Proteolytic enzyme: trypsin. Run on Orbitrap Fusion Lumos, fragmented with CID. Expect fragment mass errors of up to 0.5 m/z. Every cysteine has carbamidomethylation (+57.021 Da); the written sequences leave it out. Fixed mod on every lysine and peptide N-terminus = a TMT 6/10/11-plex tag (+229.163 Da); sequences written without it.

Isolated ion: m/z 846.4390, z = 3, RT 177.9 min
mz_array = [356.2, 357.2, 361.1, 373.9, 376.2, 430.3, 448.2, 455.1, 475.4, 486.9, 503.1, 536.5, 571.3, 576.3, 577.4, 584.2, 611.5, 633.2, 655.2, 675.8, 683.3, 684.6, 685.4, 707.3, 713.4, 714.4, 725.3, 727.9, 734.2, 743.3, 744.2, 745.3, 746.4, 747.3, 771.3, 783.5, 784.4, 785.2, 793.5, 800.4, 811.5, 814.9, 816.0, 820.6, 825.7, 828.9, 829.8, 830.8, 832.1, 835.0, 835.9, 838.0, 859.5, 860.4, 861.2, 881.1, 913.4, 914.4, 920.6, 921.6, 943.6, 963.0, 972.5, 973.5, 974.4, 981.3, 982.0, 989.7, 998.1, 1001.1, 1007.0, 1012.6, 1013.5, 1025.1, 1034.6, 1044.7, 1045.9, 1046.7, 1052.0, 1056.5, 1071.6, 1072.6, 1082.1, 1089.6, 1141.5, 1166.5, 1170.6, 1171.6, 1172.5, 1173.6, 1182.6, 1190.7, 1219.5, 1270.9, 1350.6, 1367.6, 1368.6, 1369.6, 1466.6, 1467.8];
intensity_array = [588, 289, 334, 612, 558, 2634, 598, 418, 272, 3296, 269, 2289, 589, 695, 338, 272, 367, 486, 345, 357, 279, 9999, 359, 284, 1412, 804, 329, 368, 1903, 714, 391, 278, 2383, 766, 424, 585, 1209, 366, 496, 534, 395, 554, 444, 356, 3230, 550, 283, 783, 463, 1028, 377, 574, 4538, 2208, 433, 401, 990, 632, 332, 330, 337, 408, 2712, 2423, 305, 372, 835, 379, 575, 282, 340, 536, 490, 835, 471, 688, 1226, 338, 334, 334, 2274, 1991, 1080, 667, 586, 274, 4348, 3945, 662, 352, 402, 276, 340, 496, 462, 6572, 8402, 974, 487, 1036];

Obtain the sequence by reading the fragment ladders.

A precursor at m/z 846.4390 with charge 3+ means a neutral mass of 2536.295 Da.

y ladder, read from the C-terminal end, beginning with water plus a proton (19.018):
y2 361.1: +342.1 = possibly R + W
y3 448.2: +87.1 = S
y4 576.3: +128.1 = Q
y5 713.4: +137.1 = H
y6 784.4: +71.0 = A
y7 913.4: +129.0 = E
y8 1012.6: +99.2 = V
y9 1141.5: +128.9 = E
y11 1367.6: +226.1 = possibly E + P, or L/I + L/I
y12 1466.6: +99.0 = V
Delta (MH+ - last y): 1070.7 = a gap (residues unknown)

b ladder from the N-terminus, baseline proton = 1.007:
b ion 633.2: +632.2 = a gap (residues unknown)
b ion 746.4: +113.2 = L/I
b ion 859.5: +113.1 = L/I
b ion 972.5: +113.0 = L/I
b ion 1071.6: +99.1 = V
b ion 1170.6: +99.0 = V

From these steps alone: {632.2}LLLVV{226.1}EVEAHQS{342.1}. Mass does not tell L from I, so L stands for either.

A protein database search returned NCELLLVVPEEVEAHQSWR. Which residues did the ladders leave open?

Gap 632.2 -> (tmt)-NC(cam)E (632.279)
Gap 226.1 -> PE (226.095)
Gap 342.1 -> WR (342.180)
Its calculated mass is 2536.295 Da, and the precursor gives 2536.295.

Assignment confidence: very high, 99%
Peaks accounted for:
361.1,y2
448.2,y3
576.3,y4
713.4,y5
784.4,y6
913.4,y7
1012.6,y8
1141.5,y9
571.3,y9^2
1367.6,y11
684.6,y11^2
1466.6,y12
734.2,y12^2
783.5,y13^2
633.2,b3
746.4,b4
859.5,b5
430.3,b5^2
972.5,b6
486.9,b6^2
1071.6,b7
536.5,b7^2
1170.6,b8
982.0,b15^2
1045.9,b16^2
577.4,y4 13C
714.4,y5 13C
747.3,b4 13C
785.2,y6 13C
860.4,b5 13C
914.4,y7 13C
1171.6,b8 13C